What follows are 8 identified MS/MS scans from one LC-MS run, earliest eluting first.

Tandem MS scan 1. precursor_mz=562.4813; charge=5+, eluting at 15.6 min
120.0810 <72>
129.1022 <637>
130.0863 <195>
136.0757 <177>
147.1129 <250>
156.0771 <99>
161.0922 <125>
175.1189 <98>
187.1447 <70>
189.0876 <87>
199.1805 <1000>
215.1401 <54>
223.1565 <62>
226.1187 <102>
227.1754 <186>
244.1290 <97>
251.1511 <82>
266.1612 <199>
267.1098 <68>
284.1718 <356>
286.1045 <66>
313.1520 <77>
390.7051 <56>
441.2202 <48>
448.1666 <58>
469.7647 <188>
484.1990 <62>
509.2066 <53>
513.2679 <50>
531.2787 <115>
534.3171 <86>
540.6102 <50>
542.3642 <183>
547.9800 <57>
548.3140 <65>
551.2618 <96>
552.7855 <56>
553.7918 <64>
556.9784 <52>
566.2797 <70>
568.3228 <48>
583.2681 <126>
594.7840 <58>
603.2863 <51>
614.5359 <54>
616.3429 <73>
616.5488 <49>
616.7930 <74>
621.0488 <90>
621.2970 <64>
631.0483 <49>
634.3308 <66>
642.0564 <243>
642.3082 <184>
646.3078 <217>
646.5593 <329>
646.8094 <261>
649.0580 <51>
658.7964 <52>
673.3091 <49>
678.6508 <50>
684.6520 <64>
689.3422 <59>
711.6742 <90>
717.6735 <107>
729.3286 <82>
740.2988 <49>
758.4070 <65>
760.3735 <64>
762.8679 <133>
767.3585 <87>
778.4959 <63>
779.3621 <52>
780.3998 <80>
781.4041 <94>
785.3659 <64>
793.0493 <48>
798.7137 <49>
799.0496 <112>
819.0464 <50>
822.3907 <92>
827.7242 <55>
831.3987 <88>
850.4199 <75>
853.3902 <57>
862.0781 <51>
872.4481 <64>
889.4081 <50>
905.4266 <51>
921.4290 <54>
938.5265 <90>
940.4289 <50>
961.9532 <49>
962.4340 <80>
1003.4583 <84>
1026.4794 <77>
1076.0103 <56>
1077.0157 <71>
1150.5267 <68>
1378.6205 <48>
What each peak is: 147.11 is y1 +K; 284.17 is y2 +H; 534.32 is y4 +HI; 758.41 is y6 +SH; 872.45 is y7 +N; 762.87 is y12^2+; 831.40 is y13^2+ +H; 961.95 is y15^2+ +NF; 1026.48 is y16^2+ +E; 684.65 is y16^3+; 1076.01 is y17^2+ +V; 717.67 is y17^3+; 760.37 is y18^3+ +K; 798.71 is y19^3+ +D; 827.72 is y20^3+ +S; 227.18 is b2 +LI; 129.10 is y1-H2O; 130.09 is y1-NH3; 266.16 is y2-H2O; 689.34 is y11-H2O^2+; 822.39 is y13-H2O^2+; 199.18 is a2; 120.08 is immonium F; 799.05 is y19^3+ isotope
Ranking:
  LITSDKVENFHEEHEKNSHHIHK (confident)
Chemical formula: C122H186N38O39 | Error: -1.4 ppm | Matched intensity: 39% | Bonds covered: 14 of 22 | From protein: Wings apart-like protein homolog (WAPL, Q7Z5K2) | Measured neutral mass: 2807.370 Da | Residues the ladder does not order: N9-F10, E12-K16, S18-H19, H20-I21

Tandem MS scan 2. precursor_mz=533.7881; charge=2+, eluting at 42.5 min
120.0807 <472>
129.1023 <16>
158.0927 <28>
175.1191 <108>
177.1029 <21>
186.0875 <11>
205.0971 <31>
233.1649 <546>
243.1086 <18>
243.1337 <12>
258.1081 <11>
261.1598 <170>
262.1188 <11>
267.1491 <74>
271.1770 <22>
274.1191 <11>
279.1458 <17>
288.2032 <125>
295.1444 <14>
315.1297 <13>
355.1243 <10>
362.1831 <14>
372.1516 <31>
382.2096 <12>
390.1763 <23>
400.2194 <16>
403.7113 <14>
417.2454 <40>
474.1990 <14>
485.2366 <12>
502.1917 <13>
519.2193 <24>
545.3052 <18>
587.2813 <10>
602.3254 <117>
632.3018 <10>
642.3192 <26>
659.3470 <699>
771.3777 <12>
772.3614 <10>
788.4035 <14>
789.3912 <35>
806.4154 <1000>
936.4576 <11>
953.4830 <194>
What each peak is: 175.12 is y1 +R; 288.20 is y2 +L; 417.25 is y3 +E; 545.31 is y4 +Q; 602.33 is y5 +G; 659.35 is y6 +G; 806.42 is y7 +F; 403.71 is y7^2+; 953.48 is y8 +F; 261.16 is b2 +LF; 158.09 is y1-NH3; 271.18 is y2-NH3; 400.22 is y3-NH3; 642.32 is y6-NH3; 788.40 is y7-H2O; 789.39 is y7-NH3; 936.46 is y8-NH3; 233.16 is a2; 177.10 is int. FG-CO; 186.09 is int. GQ; 205.10 is int. FG; 243.11 is int. GGQ; 243.13 is int. EL; 258.11 is int. QE; 262.12 is int. FGG; 267.15 is int. FF-CO; 295.14 is int. FF; 315.13 is int. GQE; 372.15 is int. GGQE; 390.18 is int. FGGQ; 120.08 is immonium F
Ranking:
  LFFGGQELR (confident)
Chemical formula: C50H75N13O13 | Error: +0.9 ppm | Matched intensity: 95% | Bonds covered: 8 of 8 | From protein: Perforin-1 (PRF1, P14222) | Measured neutral mass: 1065.562 Da | Residues the ladder does not order: none

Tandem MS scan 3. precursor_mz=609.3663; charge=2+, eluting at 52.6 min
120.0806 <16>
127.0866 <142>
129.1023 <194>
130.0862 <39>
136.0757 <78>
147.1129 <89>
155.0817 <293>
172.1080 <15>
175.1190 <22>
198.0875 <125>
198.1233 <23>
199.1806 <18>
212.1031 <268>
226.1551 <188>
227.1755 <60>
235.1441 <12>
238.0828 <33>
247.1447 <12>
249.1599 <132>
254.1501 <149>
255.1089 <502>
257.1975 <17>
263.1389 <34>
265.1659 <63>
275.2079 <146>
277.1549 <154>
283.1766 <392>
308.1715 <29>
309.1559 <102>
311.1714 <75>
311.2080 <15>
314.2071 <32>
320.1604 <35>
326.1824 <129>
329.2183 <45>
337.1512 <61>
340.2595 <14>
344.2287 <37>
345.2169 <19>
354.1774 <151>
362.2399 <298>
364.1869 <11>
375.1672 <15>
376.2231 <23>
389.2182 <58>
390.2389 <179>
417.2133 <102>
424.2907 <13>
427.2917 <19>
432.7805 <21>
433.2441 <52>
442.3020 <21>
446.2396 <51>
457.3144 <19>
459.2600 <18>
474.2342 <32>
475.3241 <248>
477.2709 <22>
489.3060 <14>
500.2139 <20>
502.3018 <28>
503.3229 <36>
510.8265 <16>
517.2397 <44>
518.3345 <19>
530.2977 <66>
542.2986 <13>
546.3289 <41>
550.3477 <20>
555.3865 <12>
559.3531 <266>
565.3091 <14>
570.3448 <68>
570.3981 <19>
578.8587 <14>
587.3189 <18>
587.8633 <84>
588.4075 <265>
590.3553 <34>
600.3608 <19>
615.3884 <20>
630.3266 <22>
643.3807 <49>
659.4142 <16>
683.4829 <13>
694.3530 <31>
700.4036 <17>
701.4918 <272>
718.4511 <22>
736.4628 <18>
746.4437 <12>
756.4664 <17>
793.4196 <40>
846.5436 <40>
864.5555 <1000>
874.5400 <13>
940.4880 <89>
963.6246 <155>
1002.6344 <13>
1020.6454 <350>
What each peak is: 147.11 is y1 +K; 275.21 is y2 +K; 362.24 is y3 +S; 475.32 is y4 +L; 588.41 is y5 +L; 701.49 is y6 +I; 864.56 is y7 +Y; 432.78 is y7^2+; 963.62 is y8 +V; 1020.65 is y9 +G; 510.83 is y9^2+; 559.35 is y10^2+ +P; 198.09 is b2 +(carb)-GP; 255.11 is b3 +G; 354.18 is b4 +V; 517.24 is b5 +Y; 630.33 is b6 +I; 129.10 is y1-H2O; 130.09 is y1-NH3; 257.20 is y2-H2O; 344.23 is y3-H2O; 345.22 is y3-NH3; 457.31 is y4-H2O; 570.40 is y5-H2O; 683.48 is y6-H2O; 846.54 is y7-H2O; 1002.63 is y9-H2O; 550.35 is y10-H2O^2+; 326.18 is a4; 600.36 is parent-H2O^2+; 127.09 is int. PG-CO; 155.08 is int. PG; 199.18 is int. IL-CO; 227.18 is int. IL; 235.14 is int. VY-CO; 249.16 is int. YI-CO; 254.15 is int. PGV; 263.14 is int. VY; 277.15 is int. YI; 311.21 is int. LSK-H2O; 314.21 is int. LLS; 320.16 is int. GVY; 329.22 is int. LSK; 340.26 is int. ILL; 376.22 is int. VYI; 390.24 is int. YIL; 417.21 is int. PGVY; 427.29 is int. ILLS; 433.24 is int. GVYI; 442.30 is int. LLSK; 489.31 is int. VYIL; 503.32 is int. YILL; 530.30 is int. PGVYI; 643.38 is int. PGVYIL; 136.08 is immonium Y
Ranking:
  (carb)-GPGVYILLSKK (confident)
Chemical formula: C57H96N14O15 | Error: +0.1 ppm | Matched intensity: 74% | Bonds covered: 10 of 10 | From protein: Granzyme A (GZMA, P12544) | Measured neutral mass: 1216.718 Da | Residues the ladder does not order: none

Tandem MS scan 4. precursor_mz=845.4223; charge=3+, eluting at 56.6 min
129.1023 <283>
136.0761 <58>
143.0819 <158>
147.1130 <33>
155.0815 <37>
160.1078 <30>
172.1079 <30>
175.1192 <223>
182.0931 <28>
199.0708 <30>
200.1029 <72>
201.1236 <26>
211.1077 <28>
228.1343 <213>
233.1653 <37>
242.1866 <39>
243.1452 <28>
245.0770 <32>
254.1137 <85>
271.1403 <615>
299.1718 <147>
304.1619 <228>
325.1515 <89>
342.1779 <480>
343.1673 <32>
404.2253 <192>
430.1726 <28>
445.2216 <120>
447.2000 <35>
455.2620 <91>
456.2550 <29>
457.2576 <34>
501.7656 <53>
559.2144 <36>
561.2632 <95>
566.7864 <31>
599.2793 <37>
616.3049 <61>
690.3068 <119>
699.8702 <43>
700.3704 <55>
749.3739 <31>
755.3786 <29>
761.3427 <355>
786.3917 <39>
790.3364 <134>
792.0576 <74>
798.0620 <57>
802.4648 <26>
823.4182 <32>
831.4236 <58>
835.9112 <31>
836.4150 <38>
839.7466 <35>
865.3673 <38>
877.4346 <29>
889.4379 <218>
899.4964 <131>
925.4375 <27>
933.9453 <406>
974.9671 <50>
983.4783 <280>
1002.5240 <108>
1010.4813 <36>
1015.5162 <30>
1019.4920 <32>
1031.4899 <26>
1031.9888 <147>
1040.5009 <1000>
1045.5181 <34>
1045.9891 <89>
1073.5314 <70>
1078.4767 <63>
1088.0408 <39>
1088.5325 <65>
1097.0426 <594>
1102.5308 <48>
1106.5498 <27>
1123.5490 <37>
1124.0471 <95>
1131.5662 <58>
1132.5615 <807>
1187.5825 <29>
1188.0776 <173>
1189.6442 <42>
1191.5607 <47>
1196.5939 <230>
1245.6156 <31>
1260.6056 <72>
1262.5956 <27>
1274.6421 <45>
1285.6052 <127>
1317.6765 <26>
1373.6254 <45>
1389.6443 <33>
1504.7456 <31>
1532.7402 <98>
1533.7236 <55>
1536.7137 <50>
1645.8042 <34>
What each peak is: 175.12 is y1 +R; 304.16 is y2 +E; 561.26 is y4 +QE; 690.31 is y5 +E; 761.34 is y6 +A; 889.44 is y7 +K; 445.22 is y7^2+; 1002.52 is y8 +I; 501.77 is y8^2+; 1131.57 is y9 +E; 1260.61 is y10 +E; 1389.64 is y11 +E; 1536.71 is y12 +F; 933.95 is y15^2+ +SSR; 983.48 is y16^2+ +V; 1040.50 is y17^2+ +N; 1097.04 is y18^2+ +I; 1132.56 is y19^2+ +A; 755.38 is y19^3+; 1196.59 is y20^2+ +Q; 798.06 is y20^3+; 143.08 is b1 +(carb)-V; 271.14 is b2 +Q; 342.18 is b3 +A; 455.26 is b4 +I; 1274.64 is b11; 1532.74 is b13 +EE; 1645.80 is b14 +I; 823.42 is b14^2+; 925.44 is y15-NH3^2+; 974.97 is y16-NH3^2+; 1031.49 is y17-H2O^2+; 1031.99 is y17-NH3^2+; 1088.04 is y18-H2O^2+; 1088.53 is y18-NH3^2+; 1123.55 is y19-H2O^2+; 1124.05 is y19-NH3^2+; 1187.58 is y20-H2O^2+; 1188.08 is y20-NH3^2+; 254.11 is b2-NH3; 325.15 is b3-NH3; 243.15 is a2; 1504.75 is a13; 839.75 is parent-NH3^3+; 172.11 is int. QA-CO; 200.10 is int. QA; 228.13 is int. IN; 242.19 is int. IK; 299.17 is int. AIN
Ranking:
  (carb)-VQAINVSSRFEEEIKAEQEER (confident)
Chemical formula: C106H172N32O40 | Error: +1.7 ppm | Matched intensity: 75% | Bonds covered: 17 of 20 | From protein: EF-hand domain-containing protein D2 (EFHD2, Q96C19) | Measured neutral mass: 2533.245 Da | Residues the ladder does not order: S7-R9, Q18-E19

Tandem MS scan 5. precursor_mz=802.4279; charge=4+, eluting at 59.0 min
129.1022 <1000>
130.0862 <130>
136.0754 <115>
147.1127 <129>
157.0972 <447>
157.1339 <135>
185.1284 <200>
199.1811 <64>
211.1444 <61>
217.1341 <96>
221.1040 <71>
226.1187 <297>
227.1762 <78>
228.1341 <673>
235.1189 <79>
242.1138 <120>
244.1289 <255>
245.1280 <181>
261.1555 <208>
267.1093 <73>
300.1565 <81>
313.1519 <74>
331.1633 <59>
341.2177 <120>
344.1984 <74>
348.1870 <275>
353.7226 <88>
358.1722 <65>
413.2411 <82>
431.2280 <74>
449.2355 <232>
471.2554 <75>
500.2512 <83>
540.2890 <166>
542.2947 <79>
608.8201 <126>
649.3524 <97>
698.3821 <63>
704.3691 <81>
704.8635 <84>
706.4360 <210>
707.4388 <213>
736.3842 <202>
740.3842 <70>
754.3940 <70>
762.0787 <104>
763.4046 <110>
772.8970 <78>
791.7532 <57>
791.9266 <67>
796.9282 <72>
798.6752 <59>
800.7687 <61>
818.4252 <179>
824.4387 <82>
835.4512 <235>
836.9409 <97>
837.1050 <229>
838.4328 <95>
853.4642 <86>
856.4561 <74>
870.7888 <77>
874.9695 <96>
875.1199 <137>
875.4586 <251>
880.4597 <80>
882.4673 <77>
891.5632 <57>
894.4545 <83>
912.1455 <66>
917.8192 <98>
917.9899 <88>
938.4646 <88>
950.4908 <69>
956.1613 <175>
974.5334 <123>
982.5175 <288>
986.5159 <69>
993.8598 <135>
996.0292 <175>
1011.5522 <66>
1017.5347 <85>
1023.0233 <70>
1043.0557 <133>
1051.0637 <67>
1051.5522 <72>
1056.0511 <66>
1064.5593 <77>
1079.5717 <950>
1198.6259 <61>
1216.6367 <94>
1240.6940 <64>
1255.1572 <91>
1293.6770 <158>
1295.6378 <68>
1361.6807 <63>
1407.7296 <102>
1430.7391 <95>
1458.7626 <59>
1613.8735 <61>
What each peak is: 147.11 is y1 +K; 261.16 is y2 +N; 348.19 is y3 +S; 449.24 is y4 +T; 649.35 is y6 +SI; 736.38 is y7 +S; 835.45 is y8 +V; 982.52 is y9 +F; 1079.57 is y10 +P; 540.29 is y10^2+; 1216.64 is y11 +H; 608.82 is y11^2+; 1458.76 is y13 +LE; 1255.16 is y23^2+; 837.11 is y23^3+; 875.12 is y24^3+ +N; 917.82 is y25^3+ +K; 956.16 is y26^3+ +D; 993.86 is y27^3+ +L; 1017.53 is y28^3+ +A; 763.40 is y28^4+; 157.10 is b1 +(carb)-I; 228.13 is b2 +A; 341.22 is b3 +L; 698.38 is b6 +DKN; 754.39 is b14^2+; 818.43 is b15^2+ +Q; 874.97 is b16^2+ +L; 996.03 is b18^2+ +LE; 1064.56 is b19^2+ +H; 824.44 is b22^3+ +PFV; 882.47 is b24^3+ +SS; 130.09 is y1-NH3; 244.13 is y2-NH3; 331.16 is y3-NH3; 431.23 is y4-H2O; 1198.63 is y11-H2O; 1056.05 is b19-NH3^2+; 129.10 is a1; 157.13 is int. AL-CO; 185.13 is int. AL; 199.18 is int. LL-CO; 217.13 is int. PF-CO; 227.18 is int. LL; 235.12 is int. HP; 245.13 is int. PF; 267.11 is int. EH; 300.16 is int. ALD; 344.20 is int. PFV; 358.17 is int. DKN; 471.26 is int. LDKN; 875.46 is y24^3+ isotope
Ranking:
  (carb)-IALDKNPETRPSAAQLLEHPFVSSITSNK (confident)
Chemical formula: C140H228N40O46 | Error: +2.9 ppm | Matched intensity: 68% | Bonds covered: 20 of 28 | From protein: Serine/threonine-protein kinase 10 (STK10, O94804) | Measured neutral mass: 3205.682 Da | Residues the ladder does not order: P7-A14, L17-E18

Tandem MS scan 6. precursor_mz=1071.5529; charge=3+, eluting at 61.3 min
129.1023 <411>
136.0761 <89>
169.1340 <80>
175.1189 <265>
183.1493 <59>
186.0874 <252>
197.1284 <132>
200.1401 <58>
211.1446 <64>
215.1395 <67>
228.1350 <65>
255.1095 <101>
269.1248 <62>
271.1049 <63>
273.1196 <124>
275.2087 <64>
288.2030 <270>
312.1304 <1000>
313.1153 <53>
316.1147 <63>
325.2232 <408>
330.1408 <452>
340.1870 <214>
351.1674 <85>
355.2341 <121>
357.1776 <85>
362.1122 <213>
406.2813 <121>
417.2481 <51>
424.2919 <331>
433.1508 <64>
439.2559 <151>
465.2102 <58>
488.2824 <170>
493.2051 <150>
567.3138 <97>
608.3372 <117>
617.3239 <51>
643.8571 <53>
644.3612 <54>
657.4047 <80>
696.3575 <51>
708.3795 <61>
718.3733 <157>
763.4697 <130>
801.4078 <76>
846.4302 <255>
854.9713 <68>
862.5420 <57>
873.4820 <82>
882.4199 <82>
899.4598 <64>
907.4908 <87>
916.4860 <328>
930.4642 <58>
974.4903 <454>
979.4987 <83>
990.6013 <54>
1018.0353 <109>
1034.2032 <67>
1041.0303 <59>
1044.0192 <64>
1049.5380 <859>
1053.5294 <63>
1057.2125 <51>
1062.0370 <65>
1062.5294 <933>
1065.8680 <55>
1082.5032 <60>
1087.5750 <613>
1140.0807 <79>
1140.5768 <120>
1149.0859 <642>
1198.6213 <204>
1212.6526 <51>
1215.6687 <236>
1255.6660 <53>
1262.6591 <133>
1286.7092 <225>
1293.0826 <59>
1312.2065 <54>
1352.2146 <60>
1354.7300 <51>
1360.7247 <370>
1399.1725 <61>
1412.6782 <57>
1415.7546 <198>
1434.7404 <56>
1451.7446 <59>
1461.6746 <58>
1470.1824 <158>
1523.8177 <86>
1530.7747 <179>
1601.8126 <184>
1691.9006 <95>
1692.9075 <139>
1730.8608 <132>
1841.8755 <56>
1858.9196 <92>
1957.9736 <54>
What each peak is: 175.12 is y1 +R; 288.20 is y2 +L; 417.25 is y3 +E; 488.28 is y4 +A; 617.32 is y5 +E; 718.37 is y6 +T; 846.43 is y7 +Q; 974.49 is y8 +Q; 1087.58 is y9 +L; 1215.67 is y10 +K; 608.34 is y10^2+; 1286.71 is y11 +A; 643.86 is y11^2+; 1415.75 is y12 +E; 708.38 is y12^2+; 1530.77 is y13 +D; 1601.81 is y14 +A; 801.41 is y14^2+; 1730.86 is y15 +E; 1858.92 is y16 +Q; 1957.97 is y17 +V; 979.50 is y17^2+; 1044.02 is y18^2+ +E; 1149.09 is y20^2+ +PL; 1198.62 is y21^2+ +V; 1262.66 is y22^2+ +K; 1312.21 is y23^2+ +V; 1360.72 is y24^2+ +P; 186.09 is b2 +(carb)-AA; 273.12 is b3 +S; 330.14 is b4 +G; 493.21 is b5 +Y; 916.49 is b9; 1255.67 is b12 +PLE; 1354.73 is b13 +V; 899.46 is b17^2+; 1841.88 is y16-NH3; 1140.08 is y20-H2O^2+; 1140.58 is y20-NH3^2+; 1352.21 is y24-NH3^2+; 255.11 is b3-H2O; 312.13 is b4-H2O; 465.21 is a5; 1065.87 is parent-NH3^3+; 169.13 is int. PV-CO; 183.15 is int. PL-CO; 197.13 is int. PV; 200.14 is int. AK; 211.14 is int. PL; 228.14 is int. VQ; 316.11 is int. EAD; 325.22 is int. PVK; 340.19 is int. PLE; 357.18 is int. EVQ; 424.29 is int. PVKV; 439.26 is int. VPLE; 567.31 is int. PLEVQ; 696.36 is int. PLEVQE; 136.08 is immonium Y; 644.36 is y11^2+ isotope
Ranking:
  (carb)-AASGYPVKVPLEVQEADEAKLQQTEAELR (confident)
Chemical formula: C139H226N38O49 | Error: +0.2 ppm | Matched intensity: 67% | Bonds covered: 26 of 28 | From protein: Valine--tRNA ligase (VARS1, P26640) | Measured neutral mass: 3211.637 Da | Residues the ladder does not order: A1-A2, P10-L11

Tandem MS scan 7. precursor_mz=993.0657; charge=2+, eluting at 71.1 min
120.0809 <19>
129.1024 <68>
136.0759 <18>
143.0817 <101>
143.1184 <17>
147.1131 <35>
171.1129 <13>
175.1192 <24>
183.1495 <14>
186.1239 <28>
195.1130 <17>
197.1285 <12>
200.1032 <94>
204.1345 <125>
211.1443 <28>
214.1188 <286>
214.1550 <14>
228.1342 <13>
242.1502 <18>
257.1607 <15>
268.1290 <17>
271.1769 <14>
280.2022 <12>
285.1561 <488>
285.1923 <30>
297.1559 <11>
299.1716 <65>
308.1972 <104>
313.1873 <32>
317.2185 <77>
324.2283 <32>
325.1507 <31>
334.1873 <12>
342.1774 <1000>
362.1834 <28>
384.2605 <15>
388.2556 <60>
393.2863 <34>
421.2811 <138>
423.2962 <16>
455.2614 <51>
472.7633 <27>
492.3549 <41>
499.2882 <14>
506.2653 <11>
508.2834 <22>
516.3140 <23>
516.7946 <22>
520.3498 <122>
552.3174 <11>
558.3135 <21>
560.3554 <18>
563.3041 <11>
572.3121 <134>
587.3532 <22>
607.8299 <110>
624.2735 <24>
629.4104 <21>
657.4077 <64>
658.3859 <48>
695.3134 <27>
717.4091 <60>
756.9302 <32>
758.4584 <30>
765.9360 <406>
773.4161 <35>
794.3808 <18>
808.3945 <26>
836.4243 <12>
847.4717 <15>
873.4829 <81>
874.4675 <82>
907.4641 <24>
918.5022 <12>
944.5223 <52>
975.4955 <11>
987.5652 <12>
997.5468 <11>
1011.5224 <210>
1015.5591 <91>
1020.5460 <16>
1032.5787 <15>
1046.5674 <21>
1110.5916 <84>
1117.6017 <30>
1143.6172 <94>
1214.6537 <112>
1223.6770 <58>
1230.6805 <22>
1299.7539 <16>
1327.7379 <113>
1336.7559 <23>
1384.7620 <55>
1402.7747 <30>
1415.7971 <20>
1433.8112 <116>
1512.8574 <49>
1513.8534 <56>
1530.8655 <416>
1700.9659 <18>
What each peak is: 147.11 is y1 +K; 204.13 is y2 +G; 317.22 is y3 +L; 388.26 is y4 +A; 516.31 is y5 +Q; 587.35 is y6 +A; 658.39 is y7 +A; 773.42 is y8 +D; 874.47 is y9 +T; 1011.52 is y10 +H; 506.27 is y10^2+; 1110.59 is y11 +V; 1223.68 is y12 +L; 1336.76 is y13 +I; 1433.81 is y14 +P; 717.41 is y14^2+; 1530.87 is y15 +P; 765.94 is y15^2+; 1700.97 is y17 +GL; 143.08 is b1 +(carb)-V; 214.12 is b2 +A; 285.16 is b3 +A; 342.18 is b4 +G; 455.26 is b5 +L; 552.32 is b6 +P; 1327.74 is b13; 129.10 is y1-H2O; 499.29 is y5-NH3; 1415.80 is y14-H2O; 1512.86 is y15-H2O; 756.93 is y15-H2O^2+; 186.12 is a2; 257.16 is a3; 143.12 is int. GL-CO; 171.11 is int. GL; 183.15 is int. LP-CO; 195.11 is int. PP; 200.10 is int. AQ; 211.14 is int. LP; 242.15 is int. AGL; 308.20 is int. LPP; 313.19 is int. QAL; 324.23 is int. PIL; 421.28 is int. LPPI; 423.30 is int. PILV; 520.35 is int. PPILV; 560.36 is int. PILVH; 657.41 is int. PPILVH; 1513.85 is y15-H2O isotope
Ranking:
  (carb)-VAAGLPPILVHTDAAQALGK (confident)
Chemical formula: C89H149N25O26 | Error: +3.2 ppm | Matched intensity: 75% | Bonds covered: 19 of 19 | From protein: Selenocysteine lyase (SCLY, Q96I15) | Measured neutral mass: 1984.117 Da | Residues the ladder does not order: none

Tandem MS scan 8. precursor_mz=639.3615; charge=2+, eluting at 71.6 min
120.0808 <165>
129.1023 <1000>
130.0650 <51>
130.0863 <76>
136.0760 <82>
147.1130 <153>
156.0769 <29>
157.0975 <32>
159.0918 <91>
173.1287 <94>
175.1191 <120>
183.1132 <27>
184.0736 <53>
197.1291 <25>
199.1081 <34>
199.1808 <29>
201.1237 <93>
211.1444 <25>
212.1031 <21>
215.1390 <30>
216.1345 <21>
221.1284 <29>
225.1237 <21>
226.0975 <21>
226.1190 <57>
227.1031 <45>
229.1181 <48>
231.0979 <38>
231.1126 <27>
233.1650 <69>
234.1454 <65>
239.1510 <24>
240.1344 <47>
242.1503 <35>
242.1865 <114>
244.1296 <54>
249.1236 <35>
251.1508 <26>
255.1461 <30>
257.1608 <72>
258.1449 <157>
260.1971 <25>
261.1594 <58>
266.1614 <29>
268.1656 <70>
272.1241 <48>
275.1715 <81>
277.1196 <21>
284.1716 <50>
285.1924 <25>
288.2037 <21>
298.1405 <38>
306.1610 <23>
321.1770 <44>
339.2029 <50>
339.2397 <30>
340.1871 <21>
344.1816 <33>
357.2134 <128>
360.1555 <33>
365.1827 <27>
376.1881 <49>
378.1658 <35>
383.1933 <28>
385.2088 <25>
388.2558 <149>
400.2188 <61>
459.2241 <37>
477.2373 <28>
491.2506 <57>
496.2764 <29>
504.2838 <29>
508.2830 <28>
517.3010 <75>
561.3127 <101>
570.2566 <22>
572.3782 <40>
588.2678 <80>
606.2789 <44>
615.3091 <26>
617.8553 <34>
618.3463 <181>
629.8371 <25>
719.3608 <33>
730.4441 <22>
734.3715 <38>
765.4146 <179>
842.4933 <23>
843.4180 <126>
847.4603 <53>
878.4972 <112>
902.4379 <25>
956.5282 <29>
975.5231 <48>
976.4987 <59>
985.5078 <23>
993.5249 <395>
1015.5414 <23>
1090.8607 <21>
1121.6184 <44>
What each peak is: 147.11 is y1 +K; 275.17 is y2 +Q; 388.26 is y3 +L; 517.30 is y4 +E; 618.35 is y5 +T; 765.41 is y6 +F; 878.50 is y7 +L; 993.52 is y8 +D; 1121.62 is y9 +K; 561.31 is y9^2+; 157.10 is b1 +(carb)-L; 285.19 is b2 +K; 400.22 is b3 +D; 130.09 is y1-NH3; 257.16 is y2-H2O; 258.14 is y2-NH3; 975.52 is y8-H2O; 976.50 is y8-NH3; 268.17 is b2-NH3; 383.19 is b3-NH3; 496.28 is b4-NH3; 129.10 is a1; 201.12 is int. DL-CO; 216.13 is int. KD-CO; 221.13 is int. FT-CO; 229.12 is int. DL; 231.10 is int. TE; 231.11 is int. FT-H2O; 233.17 is int. LF-CO; 242.15 is int. LQ; 244.13 is int. KD; 249.12 is int. FT; 261.16 is int. LF; 344.18 is int. TEL; 357.21 is int. KDL; 360.16 is int. FTE-H2O; 376.19 is int. DLF; 378.17 is int. FTE; 477.24 is int. DLFT; 491.25 is int. LFTE; 504.28 is int. KDLF; 120.08 is immonium F
Ranking:
  (carb)-LKDLFTELQK (confident)
Chemical formula: C58H96N14O18 | Error: +4.5 ppm | Matched intensity: 64% | Bonds covered: 9 of 9 | From protein: Integrin alpha-L (ITGAL, P20701) | Measured neutral mass: 1276.708 Da | Residues the ladder does not order: none

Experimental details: Organism: Homo sapiens. Sample details: clinical group: histologically normal; time: adult; material: natural killer cells; extract: basic reversed-phase peptide fractionation; method: basic reversed-phase fractionation, LTQ Orbitrap Elite; fraction: 27. The proteins underwent trypsin digestion. Dissociation method: HCD.